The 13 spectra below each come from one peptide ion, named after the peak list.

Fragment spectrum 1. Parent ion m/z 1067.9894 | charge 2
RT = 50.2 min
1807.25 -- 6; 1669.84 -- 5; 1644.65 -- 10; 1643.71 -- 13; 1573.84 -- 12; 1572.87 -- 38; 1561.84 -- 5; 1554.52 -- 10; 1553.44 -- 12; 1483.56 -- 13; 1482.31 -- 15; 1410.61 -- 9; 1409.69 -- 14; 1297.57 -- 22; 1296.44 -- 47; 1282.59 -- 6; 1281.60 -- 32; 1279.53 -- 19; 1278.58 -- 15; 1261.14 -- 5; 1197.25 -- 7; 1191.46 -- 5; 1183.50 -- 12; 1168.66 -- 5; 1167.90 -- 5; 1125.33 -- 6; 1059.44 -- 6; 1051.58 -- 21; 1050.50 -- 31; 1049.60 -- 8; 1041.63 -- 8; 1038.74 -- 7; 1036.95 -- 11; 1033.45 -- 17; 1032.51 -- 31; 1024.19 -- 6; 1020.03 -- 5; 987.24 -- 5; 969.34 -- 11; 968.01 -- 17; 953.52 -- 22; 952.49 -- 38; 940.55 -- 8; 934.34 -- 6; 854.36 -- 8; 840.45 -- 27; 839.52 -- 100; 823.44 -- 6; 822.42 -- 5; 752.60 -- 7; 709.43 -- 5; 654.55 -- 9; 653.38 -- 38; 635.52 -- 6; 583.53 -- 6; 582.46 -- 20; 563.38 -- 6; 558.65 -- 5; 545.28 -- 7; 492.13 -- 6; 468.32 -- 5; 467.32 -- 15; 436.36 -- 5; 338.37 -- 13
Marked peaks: 338.37 -> y2, 467.32 -> y3, 468.32 -> y3 isotope, 492.13 -> b4, 545.28 -> b5-H2O, 563.38 -> b5, 582.46 -> y4, 583.53 -> y4 isotope, 635.52 -> y5-H2O, 653.38 -> y5, 654.55 -> y5 isotope, 709.43 -> b6-NH3, 839.52 -> y6, 840.45 -> y6 isotope, 854.36 -> b7, 952.49 -> y7, 953.52 -> y7 isotope, 968.01 -> y15(2+), 969.34 -> b8, 1049.60 -> y8-H2O, 1050.50 -> b9-H2O or y8-NH3, 1183.50 -> b10, 1278.58 -> b11-H2O, 1279.53 -> b11-NH3, 1281.60 -> y10, 1282.59 -> y10 isotope, 1296.44 -> b11, 1297.57 -> b11 isotope, 1409.69 -> y11, 1410.61 -> y11 isotope, 1572.87 -> y12, 1573.84 -> y12 isotope, 1643.71 -> y13, 1644.65 -> y13 isotope
Leading candidate: VTQYAYQDVDIWADEYR
ID confidence: 0.99
Monoisotopic mass: 2133.9643 Da
Bond coverage: 12 of 16
Stretches of unproven order: V1-T2, Q3-Y4, V9-D10, Y16-R17

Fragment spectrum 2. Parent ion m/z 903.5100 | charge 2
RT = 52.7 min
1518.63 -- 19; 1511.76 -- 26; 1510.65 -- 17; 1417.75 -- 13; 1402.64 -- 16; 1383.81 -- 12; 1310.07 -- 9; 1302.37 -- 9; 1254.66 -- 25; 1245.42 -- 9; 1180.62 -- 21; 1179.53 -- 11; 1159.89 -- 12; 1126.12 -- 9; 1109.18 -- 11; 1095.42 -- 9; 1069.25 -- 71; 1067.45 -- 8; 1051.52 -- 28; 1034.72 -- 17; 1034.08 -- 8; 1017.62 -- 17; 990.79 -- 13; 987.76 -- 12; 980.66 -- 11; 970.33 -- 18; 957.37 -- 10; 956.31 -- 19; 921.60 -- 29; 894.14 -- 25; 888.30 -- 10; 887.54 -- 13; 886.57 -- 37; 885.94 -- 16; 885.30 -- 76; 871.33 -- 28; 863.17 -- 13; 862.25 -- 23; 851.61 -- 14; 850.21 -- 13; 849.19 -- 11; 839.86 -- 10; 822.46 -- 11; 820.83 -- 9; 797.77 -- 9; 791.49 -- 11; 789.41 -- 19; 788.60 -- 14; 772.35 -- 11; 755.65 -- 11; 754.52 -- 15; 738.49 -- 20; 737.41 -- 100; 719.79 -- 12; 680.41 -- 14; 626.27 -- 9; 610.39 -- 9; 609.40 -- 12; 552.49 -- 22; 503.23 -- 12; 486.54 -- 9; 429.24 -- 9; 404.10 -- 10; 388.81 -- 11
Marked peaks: 552.49 -> y4, 680.41 -> y5, 737.41 -> y6, 738.49 -> y6 isotope, 754.52 -> b9-H2O, 772.35 -> b9, 885.30 -> b10, 921.60 -> y8, 1034.72 -> y9, 1051.52 -> b12-H2O, 1254.66 -> b14, 1417.75 -> b15, 1518.63 -> b16
Leading candidate: ATGVVVSSALALGQYTLR
ID confidence: 0.99
Monoisotopic mass: 1805.0047 Da
Bond coverage: 7 of 17
Stretches of unproven order: A1-A9, A11-L12, L17-R18

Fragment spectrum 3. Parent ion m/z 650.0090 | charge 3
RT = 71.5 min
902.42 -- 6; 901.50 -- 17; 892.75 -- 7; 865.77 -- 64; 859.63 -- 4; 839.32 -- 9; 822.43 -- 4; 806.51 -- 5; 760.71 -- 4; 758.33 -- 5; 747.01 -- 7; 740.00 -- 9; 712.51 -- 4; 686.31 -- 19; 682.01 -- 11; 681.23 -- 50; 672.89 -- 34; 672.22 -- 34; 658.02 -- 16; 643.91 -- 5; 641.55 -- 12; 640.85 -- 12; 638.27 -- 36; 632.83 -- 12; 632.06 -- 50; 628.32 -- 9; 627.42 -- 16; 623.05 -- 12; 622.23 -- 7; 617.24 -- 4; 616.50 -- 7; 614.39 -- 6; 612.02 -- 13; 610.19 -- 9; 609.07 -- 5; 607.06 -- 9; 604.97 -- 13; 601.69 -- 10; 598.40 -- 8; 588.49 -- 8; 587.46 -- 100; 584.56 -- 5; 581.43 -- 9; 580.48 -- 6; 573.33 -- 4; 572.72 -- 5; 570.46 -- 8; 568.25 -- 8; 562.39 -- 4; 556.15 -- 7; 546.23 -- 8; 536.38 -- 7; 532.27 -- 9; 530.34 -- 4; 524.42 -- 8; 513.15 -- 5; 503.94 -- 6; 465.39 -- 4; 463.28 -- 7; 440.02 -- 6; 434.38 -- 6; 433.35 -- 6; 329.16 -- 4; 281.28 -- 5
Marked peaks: 329.16 -> b4, 581.43 -> b12(2+), 587.46 -> y6, 588.49 -> y6 isotope, 598.40 -> b7-H2O, 623.05 -> b13-H2O(2+), 632.06 -> b13(2+), 638.27 -> y12(2+), 658.02 -> y13-H2O(2+), 672.22 -> b14-H2O(2+), 681.23 -> b14(2+), 686.31 -> y7, 839.32 -> y17(2+), 865.77 -> b18(2+), 901.50 -> y9, 902.42 -> y9 isotope
Leading candidate: TVAGSSLGFNINTVPNTGAK
ID confidence: 0.90
Monoisotopic mass: 1947.0062 Da
Bond coverage: 8 of 19
Stretches of unproven order: T1-A3, S5-G8, F9-I11, P15-G18, A19-K20

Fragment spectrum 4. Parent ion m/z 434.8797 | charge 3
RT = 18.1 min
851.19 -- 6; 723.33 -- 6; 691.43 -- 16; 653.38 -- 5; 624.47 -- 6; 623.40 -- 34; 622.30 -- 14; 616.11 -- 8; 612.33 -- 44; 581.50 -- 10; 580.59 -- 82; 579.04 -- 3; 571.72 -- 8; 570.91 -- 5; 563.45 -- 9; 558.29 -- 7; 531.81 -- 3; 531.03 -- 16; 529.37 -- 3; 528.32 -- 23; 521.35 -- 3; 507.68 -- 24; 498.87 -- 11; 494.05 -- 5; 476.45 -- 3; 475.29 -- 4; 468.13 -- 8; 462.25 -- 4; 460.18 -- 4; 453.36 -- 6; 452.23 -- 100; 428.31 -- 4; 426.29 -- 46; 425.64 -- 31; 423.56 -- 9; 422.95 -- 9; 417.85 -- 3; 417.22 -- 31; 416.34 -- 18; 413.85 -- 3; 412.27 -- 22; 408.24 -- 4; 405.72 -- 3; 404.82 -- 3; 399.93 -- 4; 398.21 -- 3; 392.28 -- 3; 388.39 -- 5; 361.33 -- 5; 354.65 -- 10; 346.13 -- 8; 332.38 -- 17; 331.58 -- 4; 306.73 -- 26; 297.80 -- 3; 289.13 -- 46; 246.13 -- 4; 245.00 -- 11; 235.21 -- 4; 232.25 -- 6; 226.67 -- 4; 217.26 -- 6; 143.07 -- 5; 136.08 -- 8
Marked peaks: 136.08 -> imm. Y, 232.25 -> y2, 289.13 -> y3, 306.73 -> y5(2+), 426.29 -> b8(2+), 452.23 -> y4, 460.18 -> y8(2+), 498.87 -> b9-H2O(2+), 507.68 -> b9(2+), 528.32 -> b6, 529.37 -> b6 isotope, 612.33 -> y5, 691.43 -> b7
Leading candidate: KIAASGYC[+57.0215]YGGR
ID confidence: 0.99
Monoisotopic mass: 1301.6187 Da
Bond coverage: 6 of 11
Stretches of unproven order: K1-A4, S5-G6, G11-R12

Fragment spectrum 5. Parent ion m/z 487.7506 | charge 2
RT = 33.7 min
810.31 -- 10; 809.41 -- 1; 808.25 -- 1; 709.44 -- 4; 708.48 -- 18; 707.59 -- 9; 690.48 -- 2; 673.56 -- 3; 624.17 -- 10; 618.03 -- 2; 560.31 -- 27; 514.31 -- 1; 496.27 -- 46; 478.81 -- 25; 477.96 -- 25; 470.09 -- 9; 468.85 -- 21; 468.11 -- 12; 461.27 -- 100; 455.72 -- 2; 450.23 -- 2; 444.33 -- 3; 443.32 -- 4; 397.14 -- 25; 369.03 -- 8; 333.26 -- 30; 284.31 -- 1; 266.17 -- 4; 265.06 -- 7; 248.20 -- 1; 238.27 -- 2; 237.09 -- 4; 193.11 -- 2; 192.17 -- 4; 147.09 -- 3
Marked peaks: 147.09 -> y1, 333.26 -> y2, 397.14 -> b4-H2O, 443.32 -> y3-H2O, 461.27 -> y3, 478.81 -> precursor-H2O(2+), 496.27 -> b5-H2O, 514.31 -> b5, 560.31 -> y4, 673.56 -> y5, 810.31 -> b7-H2O
Leading candidate: EGDLVQWK
ID confidence: 0.99
Monoisotopic mass: 973.4869 Da
Bond coverage: 5 of 7
Stretches of unproven order: E1-D3

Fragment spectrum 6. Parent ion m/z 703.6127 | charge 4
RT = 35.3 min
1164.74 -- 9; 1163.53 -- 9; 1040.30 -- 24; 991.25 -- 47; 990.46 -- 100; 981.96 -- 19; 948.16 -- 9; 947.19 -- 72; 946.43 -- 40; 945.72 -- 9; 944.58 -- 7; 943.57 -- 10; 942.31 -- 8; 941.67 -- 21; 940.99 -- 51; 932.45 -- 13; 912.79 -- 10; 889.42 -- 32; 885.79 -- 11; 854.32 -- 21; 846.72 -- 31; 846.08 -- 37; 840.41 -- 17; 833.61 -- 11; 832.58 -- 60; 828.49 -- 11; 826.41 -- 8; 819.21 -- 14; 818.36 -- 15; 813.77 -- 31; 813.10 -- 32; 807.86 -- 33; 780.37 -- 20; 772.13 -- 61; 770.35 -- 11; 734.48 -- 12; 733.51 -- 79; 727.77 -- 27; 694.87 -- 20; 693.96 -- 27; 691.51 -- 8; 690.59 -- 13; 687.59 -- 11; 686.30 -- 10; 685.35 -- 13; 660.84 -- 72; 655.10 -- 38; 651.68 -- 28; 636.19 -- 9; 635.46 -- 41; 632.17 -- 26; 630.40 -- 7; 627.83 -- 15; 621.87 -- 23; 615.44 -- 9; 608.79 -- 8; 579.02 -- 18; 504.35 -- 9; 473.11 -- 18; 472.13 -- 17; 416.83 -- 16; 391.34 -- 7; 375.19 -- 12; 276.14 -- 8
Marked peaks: 276.14 -> b2 or y2, 375.19 -> b3, 391.34 -> y3, 416.83 -> y7(2+), 504.35 -> y4, 579.02 -> b10(2+), 615.44 -> y5-NH3, 630.40 -> b5, 635.46 -> b11(2+), 660.84 -> b19(3+), 693.96 -> b20(3+), 733.51 -> y6, 734.48 -> y6 isotope, 770.35 -> b22(3+), 772.13 -> y15(2+), 780.37 -> y22(3+), 826.41 -> b7, 828.49 -> y16(2+), 832.58 -> y7, 833.61 -> y7 isotope, 885.79 -> y17(2+), 889.42 -> b25(3+), 912.79 -> b17(2+), 940.99 -> b18(2+), 990.46 -> b19(2+), 1040.30 -> b20(2+)
Leading candidate: C[+57.0215]DVVRPVSENLGKPANSGVVTQLDEK
ID confidence: 0.99
Monoisotopic mass: 2810.4233 Da
Bond coverage: 14 of 25
Stretches of unproven order: C1-V3, P6-V7, S8-E9, G12-S17, T21-Q22, D24-E25

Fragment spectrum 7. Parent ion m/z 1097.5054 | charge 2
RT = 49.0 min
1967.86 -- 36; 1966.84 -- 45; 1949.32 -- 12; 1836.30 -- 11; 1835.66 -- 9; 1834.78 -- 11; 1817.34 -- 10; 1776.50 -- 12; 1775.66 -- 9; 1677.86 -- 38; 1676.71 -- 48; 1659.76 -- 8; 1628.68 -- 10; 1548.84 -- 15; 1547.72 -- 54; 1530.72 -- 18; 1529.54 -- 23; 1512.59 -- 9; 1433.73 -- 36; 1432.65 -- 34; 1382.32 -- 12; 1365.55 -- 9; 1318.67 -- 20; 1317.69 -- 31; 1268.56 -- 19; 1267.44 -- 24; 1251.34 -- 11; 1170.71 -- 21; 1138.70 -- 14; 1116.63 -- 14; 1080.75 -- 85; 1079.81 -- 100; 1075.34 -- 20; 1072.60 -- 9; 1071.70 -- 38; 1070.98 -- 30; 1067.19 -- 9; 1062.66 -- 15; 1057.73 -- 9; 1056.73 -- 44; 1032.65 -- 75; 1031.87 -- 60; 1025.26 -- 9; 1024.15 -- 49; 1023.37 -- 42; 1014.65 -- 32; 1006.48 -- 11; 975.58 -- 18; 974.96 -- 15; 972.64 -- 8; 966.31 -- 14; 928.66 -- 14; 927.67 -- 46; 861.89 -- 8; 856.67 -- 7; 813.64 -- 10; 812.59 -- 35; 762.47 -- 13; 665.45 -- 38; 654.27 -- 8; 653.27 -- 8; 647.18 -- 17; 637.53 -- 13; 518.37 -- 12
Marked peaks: 518.37 -> y5, 637.53 -> a7, 647.18 -> y6, 665.45 -> b7, 762.47 -> y7, 812.59 -> b8, 813.64 -> b8 isotope, 927.67 -> b9, 928.66 -> b9 isotope, 1006.48 -> y9-H2O, 1024.15 -> y9, 1025.26 -> y9 isotope, 1031.87 -> b19(2+), 1056.73 -> b10, 1057.73 -> b10 isotope, 1138.70 -> y10, 1170.71 -> b11, 1267.44 -> y11, 1268.56 -> y11 isotope, 1317.69 -> b12, 1318.67 -> b12 isotope, 1365.55 -> y12-NH3, 1382.32 -> y12, 1432.65 -> b13, 1433.73 -> b13 isotope, 1512.59 -> y13-NH3, 1529.54 -> y13, 1547.72 -> b14, 1548.84 -> b14 isotope, 1628.68 -> y14, 1659.76 -> b15-NH3, 1676.71 -> b15, 1677.86 -> b15 isotope, 1834.78 -> b17, 1835.66 -> b17 isotope, 1966.84 -> y18, 1967.86 -> y18 isotope
Leading candidate: ARPAGLVFDENFDDEGTNNI
ID confidence: 0.99
Monoisotopic mass: 2192.9974 Da
Bond coverage: 13 of 19
Stretches of unproven order: A1-R2, P3-L6, G16-T17

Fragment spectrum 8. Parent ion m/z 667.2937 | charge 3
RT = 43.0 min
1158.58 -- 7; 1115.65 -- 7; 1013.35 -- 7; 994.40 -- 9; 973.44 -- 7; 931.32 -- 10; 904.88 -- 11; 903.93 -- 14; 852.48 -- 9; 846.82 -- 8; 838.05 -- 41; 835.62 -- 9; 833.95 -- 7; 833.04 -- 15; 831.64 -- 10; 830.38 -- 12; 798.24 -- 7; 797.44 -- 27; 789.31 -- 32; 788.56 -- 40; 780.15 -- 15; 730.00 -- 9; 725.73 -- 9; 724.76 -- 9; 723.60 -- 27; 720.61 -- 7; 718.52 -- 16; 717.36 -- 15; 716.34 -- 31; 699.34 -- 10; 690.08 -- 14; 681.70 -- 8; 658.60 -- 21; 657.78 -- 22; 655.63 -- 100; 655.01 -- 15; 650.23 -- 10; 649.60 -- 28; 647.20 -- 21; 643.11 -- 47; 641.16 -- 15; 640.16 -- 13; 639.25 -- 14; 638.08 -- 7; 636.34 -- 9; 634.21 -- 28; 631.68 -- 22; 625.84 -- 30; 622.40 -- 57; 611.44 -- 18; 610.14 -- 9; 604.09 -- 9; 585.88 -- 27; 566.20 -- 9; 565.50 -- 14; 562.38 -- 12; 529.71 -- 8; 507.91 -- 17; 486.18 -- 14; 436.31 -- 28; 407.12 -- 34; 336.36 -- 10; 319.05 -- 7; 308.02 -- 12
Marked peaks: 308.02 -> b2, 407.12 -> b3, 436.31 -> y3, 565.50 -> y4, 585.88 -> y10(2+), 622.40 -> y5, 639.25 -> b11(2+), 643.11 -> y11(2+), 690.08 -> b12(2+), 699.34 -> y12(2+), 716.34 -> b6, 717.36 -> b6 isotope, 718.52 -> b13(2+), 723.60 -> y6, 724.76 -> y6 isotope, 788.56 -> y14-H2O(2+), 797.44 -> y14(2+), 830.38 -> b7, 838.05 -> y15-H2O(2+), 852.48 -> y7
Leading candidate: FC[+57.0215]VPVLNTGC[+57.0215]ETGETC[+57.0215]R
ID confidence: 0.99
Monoisotopic mass: 1998.8598 Da
Bond coverage: 10 of 16
Stretches of unproven order: F1-C2, P4-V5, T8-C10, T15-R17

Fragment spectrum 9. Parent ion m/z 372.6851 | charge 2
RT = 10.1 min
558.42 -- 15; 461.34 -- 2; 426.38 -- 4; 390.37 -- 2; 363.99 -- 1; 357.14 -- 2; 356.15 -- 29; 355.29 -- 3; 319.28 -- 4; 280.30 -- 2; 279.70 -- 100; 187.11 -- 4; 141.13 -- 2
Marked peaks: 187.11 -> b2, 279.70 -> y6(2+), 319.28 -> y3, 355.29 -> b4, 390.37 -> y4, 426.38 -> b5, 461.34 -> y5, 558.42 -> y6
Leading candidate: ADPAAGSR
ID confidence: 0.99
Monoisotopic mass: 743.3562 Da
Bond coverage: 4 of 7
Stretches of unproven order: A1-D2, G6-R8

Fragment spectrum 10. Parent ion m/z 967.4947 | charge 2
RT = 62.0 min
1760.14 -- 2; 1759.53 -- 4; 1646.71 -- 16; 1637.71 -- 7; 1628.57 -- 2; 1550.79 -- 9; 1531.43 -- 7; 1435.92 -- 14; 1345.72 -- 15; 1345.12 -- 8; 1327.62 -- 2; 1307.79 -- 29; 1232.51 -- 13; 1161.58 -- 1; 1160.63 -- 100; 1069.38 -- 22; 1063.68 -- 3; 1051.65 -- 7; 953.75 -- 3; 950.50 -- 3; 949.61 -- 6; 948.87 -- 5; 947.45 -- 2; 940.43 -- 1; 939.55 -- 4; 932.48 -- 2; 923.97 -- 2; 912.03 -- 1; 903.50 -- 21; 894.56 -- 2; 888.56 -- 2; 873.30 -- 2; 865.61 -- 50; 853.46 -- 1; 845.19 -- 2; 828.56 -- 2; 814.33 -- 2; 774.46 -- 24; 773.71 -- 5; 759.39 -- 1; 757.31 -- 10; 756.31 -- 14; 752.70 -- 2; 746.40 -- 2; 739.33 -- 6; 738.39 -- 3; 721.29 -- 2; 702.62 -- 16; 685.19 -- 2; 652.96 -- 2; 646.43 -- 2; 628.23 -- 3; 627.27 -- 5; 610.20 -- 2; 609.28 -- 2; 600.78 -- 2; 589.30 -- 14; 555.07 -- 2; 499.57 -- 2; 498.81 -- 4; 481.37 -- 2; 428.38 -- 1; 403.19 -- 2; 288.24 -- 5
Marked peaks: 288.24 -> y2, 403.19 -> y3, 589.30 -> y4, 609.28 -> b7-H2O, 627.27 -> b7, 702.62 -> y5, 756.31 -> b8-H2O, 774.46 -> b8, 865.61 -> y6, 903.50 -> y15(2+), 947.45 -> y7-NH3, 1051.65 -> b11-H2O, 1063.68 -> y8, 1069.38 -> b11, 1160.63 -> y9, 1161.58 -> y9 isotope, 1232.51 -> b12, 1307.79 -> y10, 1327.62 -> b13-H2O, 1345.72 -> b13, 1435.92 -> y11, 1550.79 -> y12, 1637.71 -> y13, 1646.71 -> b15
Leading candidate: AGPASDQFPVVYIWDIR
ID confidence: 0.99
Monoisotopic mass: 1932.9734 Da
Bond coverage: 12 of 16
Stretches of unproven order: A1-G2, P3-A4, I16-R17

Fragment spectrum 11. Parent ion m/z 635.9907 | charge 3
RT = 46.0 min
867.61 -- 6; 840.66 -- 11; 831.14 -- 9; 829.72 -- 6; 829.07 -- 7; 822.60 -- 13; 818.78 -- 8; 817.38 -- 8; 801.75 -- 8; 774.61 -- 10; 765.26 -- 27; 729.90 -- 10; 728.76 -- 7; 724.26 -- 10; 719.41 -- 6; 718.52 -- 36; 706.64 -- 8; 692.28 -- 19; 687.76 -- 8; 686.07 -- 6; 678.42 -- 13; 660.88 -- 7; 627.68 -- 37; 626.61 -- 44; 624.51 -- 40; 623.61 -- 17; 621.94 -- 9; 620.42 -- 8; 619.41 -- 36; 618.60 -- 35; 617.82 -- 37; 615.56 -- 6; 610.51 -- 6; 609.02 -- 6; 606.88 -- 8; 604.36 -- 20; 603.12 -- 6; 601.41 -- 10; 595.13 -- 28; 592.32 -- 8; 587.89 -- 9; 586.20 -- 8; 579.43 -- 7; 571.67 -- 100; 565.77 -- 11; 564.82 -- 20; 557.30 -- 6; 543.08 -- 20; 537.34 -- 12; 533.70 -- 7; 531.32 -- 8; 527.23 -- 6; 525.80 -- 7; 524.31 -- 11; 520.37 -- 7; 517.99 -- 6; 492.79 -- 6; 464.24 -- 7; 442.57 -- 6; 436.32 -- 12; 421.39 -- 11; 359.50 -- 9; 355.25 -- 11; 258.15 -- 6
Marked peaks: 524.31 -> b5, 543.08 -> y11(2+), 571.67 -> y12(2+), 595.13 -> b12(2+), 604.36 -> y6, 619.41 -> b6-H2O, 620.42 -> b6-H2O isotope, 626.61 -> y13-H2O(2+), 678.42 -> b14-H2O(2+), 692.28 -> y14(2+), 718.52 -> y7, 719.41 -> y7 isotope, 765.26 -> b7, 801.75 -> b16(2+), 822.60 -> b8
Leading candidate: GSSYELQGPGLVNALDGTK
ID confidence: 0.90
Monoisotopic mass: 1904.9480 Da
Bond coverage: 6 of 18
Stretches of unproven order: G1-E5, L6-Q7, P9-V12, A14-D16, G17-K19

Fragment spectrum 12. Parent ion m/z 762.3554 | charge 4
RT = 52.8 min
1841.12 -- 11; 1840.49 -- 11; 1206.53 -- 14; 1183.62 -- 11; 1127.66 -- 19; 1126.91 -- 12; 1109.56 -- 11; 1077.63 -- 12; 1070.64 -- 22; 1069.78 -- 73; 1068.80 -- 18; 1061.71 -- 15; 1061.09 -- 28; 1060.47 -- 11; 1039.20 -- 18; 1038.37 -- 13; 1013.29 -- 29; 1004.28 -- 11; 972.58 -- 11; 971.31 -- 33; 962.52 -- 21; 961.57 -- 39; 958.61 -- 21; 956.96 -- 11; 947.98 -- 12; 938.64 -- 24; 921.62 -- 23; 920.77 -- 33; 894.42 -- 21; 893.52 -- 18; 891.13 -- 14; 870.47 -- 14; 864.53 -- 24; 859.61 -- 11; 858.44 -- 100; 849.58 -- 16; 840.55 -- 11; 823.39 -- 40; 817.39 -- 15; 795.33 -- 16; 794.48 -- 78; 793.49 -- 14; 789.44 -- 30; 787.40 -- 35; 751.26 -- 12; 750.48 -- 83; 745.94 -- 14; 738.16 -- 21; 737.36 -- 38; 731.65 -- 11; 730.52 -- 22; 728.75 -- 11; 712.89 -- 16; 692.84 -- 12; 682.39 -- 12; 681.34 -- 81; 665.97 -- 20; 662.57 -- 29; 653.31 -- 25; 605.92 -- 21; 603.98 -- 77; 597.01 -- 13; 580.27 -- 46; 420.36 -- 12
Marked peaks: 420.36 -> y4, 580.27 -> y5, 603.98 -> y11(2+), 681.34 -> y6, 682.39 -> y6 isotope, 730.52 -> b14(2+), 737.36 -> y14(2+), 787.40 -> b15(2+), 794.48 -> y7 or y15(2+), 849.58 -> y16-H2O(2+), 858.44 -> b9 or y16(2+), 864.53 -> b17(2+), 893.52 -> y8, 894.42 -> y17(2+), 920.77 -> b18(2+), 958.61 -> y18(2+), 1013.29 -> b20(2+), 1038.37 -> y19(2+), 1077.63 -> b21(2+), 1109.56 -> y10, 1183.62 -> b23(2+), 1206.53 -> y11
Leading candidate: LSGEDADGLLC[+57.0215]EAQNPGLPSEVITC[+57.0215]GESK
ID confidence: 0.90
Monoisotopic mass: 3045.3907 Da
Bond coverage: 13 of 28
Stretches of unproven order: L1-L10, A13-Q14, P16-G17, V22-I23, G26-K29

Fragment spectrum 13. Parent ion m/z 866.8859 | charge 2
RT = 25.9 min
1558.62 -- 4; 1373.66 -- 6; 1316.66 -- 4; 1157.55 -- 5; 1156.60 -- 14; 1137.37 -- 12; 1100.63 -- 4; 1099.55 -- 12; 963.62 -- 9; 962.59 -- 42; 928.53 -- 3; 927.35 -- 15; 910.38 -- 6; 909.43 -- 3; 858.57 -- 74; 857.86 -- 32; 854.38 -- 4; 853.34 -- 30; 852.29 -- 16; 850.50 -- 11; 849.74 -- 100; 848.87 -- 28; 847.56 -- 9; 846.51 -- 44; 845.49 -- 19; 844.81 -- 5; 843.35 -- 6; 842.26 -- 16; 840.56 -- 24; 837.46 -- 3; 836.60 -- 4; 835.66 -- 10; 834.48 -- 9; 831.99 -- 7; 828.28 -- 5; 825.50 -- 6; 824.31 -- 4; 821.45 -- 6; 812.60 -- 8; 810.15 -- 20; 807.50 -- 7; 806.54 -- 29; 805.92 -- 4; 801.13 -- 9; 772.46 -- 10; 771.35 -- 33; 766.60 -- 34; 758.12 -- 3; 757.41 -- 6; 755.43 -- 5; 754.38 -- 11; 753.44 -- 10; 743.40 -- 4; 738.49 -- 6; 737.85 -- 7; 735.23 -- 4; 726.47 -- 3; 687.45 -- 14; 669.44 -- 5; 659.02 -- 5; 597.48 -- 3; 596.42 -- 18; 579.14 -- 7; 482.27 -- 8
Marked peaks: 482.27 -> y3, 596.42 -> y4, 597.48 -> y4 isotope, 659.02 -> y11(2+), 687.45 -> y12(2+), 737.85 -> y13(2+), 743.40 -> a8, 753.44 -> b8-H2O, 754.38 -> b8-NH3, 755.43 -> b8-NH3 isotope, 766.60 -> y14(2+), 771.35 -> b8, 772.46 -> b8 isotope, 801.13 -> y15-H2O(2+), 806.54 -> y6, 807.50 -> y6 isotope, 810.15 -> y15(2+), 845.49 -> y7-H2O, 846.51 -> y7-NH3, 847.56 -> y7-NH3 isotope, 852.29 -> b9-H2O, 853.34 -> b9-NH3, 854.38 -> b9-NH3 isotope, 857.86 -> precursor-H2O(2+), 909.43 -> b10-H2O, 910.38 -> b10-NH3, 927.35 -> b10, 928.53 -> b10 isotope, 962.59 -> y8, 963.62 -> y8 isotope, 1099.55 -> y9, 1100.63 -> y9 isotope, 1137.37 -> b12, 1156.60 -> y10, 1157.55 -> y10 isotope, 1316.66 -> y11, 1373.66 -> y12, 1558.62 -> b15
Leading candidate: NSGTGC[+57.0215]GHVGPINC[+57.0215]FR
ID confidence: 0.99
Monoisotopic mass: 1731.7570 Da
Bond coverage: 12 of 15
Stretches of unproven order: V9-G10, P11-I12, C14-F15

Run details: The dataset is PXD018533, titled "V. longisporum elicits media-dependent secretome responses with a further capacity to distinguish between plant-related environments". Sample: Verticillium longisporum. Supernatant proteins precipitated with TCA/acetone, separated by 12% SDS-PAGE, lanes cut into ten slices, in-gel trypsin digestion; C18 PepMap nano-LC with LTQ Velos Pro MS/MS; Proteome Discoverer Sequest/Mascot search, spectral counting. Peptides were produced with trypsin as the protease. These are CID spectra acquired on LTQ Orbitrap Velos. Fragments were measured at unit resolution, so match them within 0.5 m/z.